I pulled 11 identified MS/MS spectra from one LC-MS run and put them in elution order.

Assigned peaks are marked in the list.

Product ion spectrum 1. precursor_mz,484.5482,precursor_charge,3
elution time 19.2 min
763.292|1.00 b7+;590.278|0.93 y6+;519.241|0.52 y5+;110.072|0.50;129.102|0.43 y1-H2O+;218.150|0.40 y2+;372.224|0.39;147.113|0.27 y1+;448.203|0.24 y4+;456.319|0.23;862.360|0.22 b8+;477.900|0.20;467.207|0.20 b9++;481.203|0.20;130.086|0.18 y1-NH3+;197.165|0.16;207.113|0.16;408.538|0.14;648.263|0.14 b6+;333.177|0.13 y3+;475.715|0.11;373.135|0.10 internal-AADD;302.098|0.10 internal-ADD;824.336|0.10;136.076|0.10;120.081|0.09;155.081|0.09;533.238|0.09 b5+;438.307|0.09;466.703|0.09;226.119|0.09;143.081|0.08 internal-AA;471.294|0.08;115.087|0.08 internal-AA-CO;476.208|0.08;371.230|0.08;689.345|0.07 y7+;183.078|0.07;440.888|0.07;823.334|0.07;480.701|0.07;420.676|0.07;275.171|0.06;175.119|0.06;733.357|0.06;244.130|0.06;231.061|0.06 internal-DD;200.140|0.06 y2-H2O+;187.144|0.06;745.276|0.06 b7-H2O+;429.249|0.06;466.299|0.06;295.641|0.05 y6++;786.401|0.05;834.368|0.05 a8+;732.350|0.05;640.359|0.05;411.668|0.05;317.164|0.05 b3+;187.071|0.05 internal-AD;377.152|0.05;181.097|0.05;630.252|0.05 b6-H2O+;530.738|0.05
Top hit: KGMSEDDVAADDAK (firm)
Precursor mass error: -1.3 ppm | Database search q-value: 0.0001

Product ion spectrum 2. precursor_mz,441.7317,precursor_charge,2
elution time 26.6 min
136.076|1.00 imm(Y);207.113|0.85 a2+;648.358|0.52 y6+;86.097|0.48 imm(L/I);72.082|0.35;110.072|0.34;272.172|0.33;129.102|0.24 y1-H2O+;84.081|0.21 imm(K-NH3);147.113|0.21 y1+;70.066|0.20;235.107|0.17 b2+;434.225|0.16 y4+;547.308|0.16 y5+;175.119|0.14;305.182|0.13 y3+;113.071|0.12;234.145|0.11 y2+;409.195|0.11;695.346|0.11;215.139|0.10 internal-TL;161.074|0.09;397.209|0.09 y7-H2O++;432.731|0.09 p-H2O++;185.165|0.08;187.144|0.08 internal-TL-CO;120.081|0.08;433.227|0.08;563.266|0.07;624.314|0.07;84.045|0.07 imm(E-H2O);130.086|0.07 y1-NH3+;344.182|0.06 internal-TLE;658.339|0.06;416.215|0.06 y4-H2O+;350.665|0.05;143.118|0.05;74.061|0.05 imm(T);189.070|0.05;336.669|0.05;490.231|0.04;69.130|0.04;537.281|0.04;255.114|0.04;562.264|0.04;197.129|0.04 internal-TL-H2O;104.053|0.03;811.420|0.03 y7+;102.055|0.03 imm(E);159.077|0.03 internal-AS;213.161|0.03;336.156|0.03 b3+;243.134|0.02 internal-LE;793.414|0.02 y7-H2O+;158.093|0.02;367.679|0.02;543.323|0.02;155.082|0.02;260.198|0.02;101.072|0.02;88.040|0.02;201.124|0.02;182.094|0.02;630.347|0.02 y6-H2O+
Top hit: AYTLEASK (firm)
Precursor mass error: -0.7 ppm | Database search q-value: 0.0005

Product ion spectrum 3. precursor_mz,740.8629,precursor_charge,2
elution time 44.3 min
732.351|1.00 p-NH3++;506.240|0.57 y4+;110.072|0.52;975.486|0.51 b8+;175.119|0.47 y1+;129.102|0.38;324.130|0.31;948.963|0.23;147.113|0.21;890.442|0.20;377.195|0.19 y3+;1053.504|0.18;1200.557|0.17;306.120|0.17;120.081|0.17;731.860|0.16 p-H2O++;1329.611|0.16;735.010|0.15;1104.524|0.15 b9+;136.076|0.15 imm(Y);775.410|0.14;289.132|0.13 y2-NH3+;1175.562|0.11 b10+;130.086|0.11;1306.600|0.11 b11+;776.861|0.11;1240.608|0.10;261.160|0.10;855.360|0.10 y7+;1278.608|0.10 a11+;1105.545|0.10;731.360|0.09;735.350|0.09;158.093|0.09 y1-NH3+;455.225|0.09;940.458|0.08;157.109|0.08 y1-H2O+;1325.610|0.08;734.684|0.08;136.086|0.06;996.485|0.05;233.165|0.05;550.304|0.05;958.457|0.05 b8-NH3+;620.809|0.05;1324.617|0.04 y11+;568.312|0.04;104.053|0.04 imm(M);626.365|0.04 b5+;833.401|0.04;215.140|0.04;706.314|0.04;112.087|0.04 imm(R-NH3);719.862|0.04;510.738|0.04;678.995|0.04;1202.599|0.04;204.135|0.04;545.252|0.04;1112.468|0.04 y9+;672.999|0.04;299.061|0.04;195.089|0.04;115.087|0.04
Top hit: RLVQEAYDEAMR (firm)
Precursor mass error: -1.9 ppm | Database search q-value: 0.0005

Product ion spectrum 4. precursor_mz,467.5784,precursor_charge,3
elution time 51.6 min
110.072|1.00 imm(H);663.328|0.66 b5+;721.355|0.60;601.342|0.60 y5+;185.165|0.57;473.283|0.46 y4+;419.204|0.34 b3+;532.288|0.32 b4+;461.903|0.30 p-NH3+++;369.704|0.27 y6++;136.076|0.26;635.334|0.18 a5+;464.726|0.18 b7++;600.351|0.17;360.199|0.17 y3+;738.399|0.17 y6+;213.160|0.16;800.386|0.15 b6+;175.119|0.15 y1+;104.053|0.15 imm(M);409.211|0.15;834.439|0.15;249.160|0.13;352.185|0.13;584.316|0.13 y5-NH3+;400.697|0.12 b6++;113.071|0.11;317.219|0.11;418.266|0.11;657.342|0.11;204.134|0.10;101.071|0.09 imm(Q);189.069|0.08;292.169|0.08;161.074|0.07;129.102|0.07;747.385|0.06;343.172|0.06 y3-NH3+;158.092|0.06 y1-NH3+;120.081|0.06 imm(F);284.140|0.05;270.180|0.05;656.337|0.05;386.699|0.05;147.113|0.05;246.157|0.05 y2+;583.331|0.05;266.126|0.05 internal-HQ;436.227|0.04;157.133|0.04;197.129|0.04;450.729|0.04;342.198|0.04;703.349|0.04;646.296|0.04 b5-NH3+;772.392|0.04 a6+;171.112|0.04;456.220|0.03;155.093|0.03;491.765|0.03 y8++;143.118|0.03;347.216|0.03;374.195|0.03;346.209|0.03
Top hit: RFDLMHQINAR (firm)
Precursor mass error: -0.7 ppm | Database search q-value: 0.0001

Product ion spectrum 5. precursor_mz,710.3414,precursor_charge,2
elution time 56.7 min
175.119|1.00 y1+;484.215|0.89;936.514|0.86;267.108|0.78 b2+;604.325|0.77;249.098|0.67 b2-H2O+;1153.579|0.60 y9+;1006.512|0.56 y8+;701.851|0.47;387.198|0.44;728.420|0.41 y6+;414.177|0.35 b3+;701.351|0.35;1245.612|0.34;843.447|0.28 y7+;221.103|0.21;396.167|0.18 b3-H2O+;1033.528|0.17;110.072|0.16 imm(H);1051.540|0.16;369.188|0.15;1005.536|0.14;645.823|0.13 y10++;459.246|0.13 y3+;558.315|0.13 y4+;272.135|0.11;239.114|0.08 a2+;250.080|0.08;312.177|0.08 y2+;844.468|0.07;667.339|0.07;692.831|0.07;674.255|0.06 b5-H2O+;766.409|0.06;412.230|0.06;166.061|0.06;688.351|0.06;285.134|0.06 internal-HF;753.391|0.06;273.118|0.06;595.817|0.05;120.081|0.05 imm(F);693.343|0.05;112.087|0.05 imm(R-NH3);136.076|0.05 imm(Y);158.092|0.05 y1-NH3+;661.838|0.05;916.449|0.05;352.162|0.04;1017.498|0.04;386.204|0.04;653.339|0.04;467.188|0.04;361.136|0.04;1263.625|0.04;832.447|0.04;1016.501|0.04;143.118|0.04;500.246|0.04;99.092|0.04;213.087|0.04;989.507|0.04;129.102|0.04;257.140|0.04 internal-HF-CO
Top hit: EHFYDGIVFHR (firm)
Precursor mass error: -3.4 ppm | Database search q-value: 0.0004

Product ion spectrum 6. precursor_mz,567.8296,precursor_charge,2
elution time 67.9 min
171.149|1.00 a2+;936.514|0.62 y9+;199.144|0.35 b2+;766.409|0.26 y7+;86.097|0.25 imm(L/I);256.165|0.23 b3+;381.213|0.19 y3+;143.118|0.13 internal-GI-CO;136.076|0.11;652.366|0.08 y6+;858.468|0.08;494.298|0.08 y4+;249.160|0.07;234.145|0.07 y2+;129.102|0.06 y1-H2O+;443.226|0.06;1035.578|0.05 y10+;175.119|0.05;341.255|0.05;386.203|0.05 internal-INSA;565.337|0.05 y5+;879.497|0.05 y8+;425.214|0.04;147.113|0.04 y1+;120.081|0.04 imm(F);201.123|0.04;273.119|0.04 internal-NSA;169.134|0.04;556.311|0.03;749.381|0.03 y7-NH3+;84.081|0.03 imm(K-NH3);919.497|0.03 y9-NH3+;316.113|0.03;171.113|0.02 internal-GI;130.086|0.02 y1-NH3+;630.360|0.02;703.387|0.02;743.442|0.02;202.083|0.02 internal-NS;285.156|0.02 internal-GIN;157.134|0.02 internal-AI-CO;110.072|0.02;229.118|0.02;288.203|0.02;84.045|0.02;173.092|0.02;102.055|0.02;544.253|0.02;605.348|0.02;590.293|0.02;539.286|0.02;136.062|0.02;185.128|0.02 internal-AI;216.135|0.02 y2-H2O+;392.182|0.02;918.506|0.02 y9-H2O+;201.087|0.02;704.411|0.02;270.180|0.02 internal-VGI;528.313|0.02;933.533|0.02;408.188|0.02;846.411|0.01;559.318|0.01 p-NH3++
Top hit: VVGINSAIFSK (firm)
Precursor mass error: +0.2 ppm | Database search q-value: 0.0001

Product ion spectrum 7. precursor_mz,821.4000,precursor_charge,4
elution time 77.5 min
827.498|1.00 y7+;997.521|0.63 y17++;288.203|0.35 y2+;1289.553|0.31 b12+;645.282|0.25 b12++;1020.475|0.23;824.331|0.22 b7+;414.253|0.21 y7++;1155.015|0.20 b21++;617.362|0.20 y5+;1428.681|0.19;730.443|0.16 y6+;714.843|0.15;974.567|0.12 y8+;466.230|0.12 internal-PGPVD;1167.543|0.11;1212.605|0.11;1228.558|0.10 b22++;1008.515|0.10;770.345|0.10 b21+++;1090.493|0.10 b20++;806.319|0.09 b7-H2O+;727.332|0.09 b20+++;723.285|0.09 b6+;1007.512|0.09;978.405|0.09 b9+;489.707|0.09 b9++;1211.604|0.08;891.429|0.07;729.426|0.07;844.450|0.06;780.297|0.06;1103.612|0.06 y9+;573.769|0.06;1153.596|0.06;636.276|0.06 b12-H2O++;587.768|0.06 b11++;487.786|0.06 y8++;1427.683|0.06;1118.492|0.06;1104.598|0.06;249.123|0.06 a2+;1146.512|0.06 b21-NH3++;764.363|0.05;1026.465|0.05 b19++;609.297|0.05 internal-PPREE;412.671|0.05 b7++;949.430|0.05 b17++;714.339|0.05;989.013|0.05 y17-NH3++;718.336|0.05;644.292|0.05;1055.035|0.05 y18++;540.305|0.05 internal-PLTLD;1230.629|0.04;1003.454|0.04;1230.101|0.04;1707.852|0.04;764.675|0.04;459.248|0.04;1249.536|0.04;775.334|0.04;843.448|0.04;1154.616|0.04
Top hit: FEDHGHTPGPVDPPREEPGQEFPLTLDLR (good)
Precursor mass error: -1.0 ppm | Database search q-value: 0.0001

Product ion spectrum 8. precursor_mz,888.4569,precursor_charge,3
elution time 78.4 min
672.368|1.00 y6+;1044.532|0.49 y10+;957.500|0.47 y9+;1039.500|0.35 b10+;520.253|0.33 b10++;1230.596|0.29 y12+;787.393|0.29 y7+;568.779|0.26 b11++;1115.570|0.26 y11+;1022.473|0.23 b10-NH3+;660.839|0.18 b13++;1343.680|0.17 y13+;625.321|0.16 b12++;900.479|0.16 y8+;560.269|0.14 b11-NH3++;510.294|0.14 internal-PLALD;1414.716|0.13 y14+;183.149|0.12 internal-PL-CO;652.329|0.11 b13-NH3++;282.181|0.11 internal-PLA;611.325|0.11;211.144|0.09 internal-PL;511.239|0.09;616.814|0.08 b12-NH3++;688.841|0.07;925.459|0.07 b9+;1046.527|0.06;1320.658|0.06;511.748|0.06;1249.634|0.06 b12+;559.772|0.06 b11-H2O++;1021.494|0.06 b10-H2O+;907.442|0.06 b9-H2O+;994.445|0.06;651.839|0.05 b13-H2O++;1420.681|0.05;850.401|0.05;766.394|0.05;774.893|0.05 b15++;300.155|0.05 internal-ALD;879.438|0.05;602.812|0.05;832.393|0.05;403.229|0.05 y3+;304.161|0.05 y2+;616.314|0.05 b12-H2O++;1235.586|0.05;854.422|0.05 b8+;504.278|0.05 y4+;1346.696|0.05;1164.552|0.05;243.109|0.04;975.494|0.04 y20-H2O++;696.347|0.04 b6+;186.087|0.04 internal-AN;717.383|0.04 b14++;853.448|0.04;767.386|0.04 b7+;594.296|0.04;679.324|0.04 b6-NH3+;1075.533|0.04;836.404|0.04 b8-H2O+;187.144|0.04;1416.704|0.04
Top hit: QLAM[Oxidation]HVASANPLALDASGLDPATVER (good)
Precursor mass error: +3.9 ppm | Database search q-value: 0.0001

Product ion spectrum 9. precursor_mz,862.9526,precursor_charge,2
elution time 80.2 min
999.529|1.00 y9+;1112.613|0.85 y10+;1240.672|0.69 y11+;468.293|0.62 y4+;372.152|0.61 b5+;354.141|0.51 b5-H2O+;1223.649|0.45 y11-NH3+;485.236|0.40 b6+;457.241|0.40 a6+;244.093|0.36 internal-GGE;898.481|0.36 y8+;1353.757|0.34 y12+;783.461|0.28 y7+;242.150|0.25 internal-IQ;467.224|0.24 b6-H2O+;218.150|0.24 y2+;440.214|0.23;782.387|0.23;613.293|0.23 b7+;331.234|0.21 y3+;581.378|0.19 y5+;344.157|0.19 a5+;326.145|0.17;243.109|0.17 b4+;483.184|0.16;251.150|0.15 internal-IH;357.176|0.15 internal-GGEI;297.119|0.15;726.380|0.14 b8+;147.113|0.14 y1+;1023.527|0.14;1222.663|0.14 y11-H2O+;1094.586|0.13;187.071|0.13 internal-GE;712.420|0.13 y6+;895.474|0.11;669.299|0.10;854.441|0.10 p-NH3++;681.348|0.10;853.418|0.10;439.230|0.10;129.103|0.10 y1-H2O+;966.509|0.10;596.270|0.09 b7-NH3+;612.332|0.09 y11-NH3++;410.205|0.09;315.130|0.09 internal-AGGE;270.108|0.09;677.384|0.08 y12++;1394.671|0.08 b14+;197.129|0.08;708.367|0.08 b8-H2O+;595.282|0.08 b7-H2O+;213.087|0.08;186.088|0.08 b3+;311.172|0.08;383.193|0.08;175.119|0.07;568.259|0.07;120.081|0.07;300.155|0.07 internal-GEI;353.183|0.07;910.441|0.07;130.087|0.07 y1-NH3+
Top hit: GAGGEIQLTDAMIHLAK (firm)
Precursor mass error: -1.2 ppm | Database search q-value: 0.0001

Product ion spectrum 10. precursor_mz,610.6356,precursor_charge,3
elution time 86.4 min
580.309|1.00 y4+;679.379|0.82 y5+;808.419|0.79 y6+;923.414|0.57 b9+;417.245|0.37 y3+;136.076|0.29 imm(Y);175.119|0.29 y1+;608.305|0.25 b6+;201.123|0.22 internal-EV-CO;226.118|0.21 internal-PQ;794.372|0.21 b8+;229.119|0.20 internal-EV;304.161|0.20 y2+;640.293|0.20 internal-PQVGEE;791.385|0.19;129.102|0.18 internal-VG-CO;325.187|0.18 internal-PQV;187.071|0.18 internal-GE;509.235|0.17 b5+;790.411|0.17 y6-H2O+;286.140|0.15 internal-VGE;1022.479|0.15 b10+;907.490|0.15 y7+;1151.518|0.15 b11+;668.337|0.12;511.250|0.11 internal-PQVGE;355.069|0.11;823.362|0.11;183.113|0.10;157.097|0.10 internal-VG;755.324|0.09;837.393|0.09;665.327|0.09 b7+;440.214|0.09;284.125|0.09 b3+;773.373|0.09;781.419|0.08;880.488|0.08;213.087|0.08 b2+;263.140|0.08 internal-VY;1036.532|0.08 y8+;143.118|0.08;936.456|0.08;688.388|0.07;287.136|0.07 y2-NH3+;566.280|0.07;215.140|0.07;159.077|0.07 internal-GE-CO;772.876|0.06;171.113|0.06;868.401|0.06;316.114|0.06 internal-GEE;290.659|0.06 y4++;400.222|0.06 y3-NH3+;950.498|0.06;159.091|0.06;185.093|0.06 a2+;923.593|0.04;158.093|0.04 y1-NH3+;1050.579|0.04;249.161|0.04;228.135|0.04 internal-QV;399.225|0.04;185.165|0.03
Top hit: DPAPQVGEEVEVYLER (firm)
Precursor mass error: +0.4 ppm | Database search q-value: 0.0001

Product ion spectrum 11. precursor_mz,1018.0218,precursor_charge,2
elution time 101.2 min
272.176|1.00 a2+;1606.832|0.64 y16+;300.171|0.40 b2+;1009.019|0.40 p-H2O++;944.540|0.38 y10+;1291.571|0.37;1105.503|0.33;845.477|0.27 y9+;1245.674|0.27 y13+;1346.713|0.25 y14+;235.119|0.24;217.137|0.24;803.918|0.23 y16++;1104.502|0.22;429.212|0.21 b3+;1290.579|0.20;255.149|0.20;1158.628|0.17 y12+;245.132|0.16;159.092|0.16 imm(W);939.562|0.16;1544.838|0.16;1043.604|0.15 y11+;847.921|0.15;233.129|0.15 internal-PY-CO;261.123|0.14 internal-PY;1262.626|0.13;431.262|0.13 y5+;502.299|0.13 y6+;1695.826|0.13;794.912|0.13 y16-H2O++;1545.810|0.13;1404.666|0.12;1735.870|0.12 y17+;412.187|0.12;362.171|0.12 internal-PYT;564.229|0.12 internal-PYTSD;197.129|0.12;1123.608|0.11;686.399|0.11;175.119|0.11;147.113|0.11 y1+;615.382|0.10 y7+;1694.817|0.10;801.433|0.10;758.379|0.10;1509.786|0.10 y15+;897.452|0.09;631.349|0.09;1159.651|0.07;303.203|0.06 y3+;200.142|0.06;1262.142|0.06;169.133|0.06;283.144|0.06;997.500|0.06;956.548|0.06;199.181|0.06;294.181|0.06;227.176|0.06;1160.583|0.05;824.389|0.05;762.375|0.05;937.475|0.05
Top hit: WIEPYTSDVVTELAGAGVK (firm)
Precursor mass error: -0.9 ppm | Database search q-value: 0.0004

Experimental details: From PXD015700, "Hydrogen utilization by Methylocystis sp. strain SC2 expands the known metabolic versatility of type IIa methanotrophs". The sample was obtained from Methylocystis hydrogenophila. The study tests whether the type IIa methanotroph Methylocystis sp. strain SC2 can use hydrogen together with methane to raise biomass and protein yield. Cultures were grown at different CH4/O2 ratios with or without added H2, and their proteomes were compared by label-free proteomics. Sample details: strain: SC2; material: cells. Proteolytic enzyme: trypsin. Acquired on Q Exactive.